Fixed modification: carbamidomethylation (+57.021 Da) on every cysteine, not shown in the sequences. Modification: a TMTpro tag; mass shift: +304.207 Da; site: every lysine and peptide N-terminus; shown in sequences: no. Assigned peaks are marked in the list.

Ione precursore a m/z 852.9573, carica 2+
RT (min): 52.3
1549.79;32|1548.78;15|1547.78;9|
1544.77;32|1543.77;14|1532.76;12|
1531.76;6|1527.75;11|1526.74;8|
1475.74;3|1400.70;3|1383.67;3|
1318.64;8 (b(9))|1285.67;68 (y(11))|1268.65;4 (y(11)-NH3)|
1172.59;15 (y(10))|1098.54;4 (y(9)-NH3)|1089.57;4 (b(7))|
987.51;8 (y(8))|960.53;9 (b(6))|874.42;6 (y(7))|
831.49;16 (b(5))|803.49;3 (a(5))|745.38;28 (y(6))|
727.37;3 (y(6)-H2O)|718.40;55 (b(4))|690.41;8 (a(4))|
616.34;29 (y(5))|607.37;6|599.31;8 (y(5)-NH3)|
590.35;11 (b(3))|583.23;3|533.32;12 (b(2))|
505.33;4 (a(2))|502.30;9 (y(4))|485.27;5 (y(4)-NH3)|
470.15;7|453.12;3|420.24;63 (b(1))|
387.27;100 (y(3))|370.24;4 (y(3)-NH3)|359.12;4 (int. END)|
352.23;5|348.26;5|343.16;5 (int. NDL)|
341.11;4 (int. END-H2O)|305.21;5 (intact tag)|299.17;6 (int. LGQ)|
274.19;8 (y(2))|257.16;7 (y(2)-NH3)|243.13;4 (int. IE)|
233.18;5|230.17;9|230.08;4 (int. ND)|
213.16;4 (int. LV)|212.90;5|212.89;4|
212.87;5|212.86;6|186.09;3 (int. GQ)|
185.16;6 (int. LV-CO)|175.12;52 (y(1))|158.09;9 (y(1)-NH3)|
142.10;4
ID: DLGQIEENDLVR, 0.99
Mods: only the fixed ones
Formula: C66[13C]7H122N18[15N]2O26
Calculated monoisotopic mass: 1703.9015 Da
Bonds covered: 11 of 11
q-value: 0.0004
Taxon: Rattus norvegicus
Neutral mass: 1703.900 Da

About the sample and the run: The sample analysed here came from Rattus norvegicus. The sample: material: whole brain. Peptides were produced with trypsin as the protease. These are HCD spectra acquired on Orbitrap Fusion.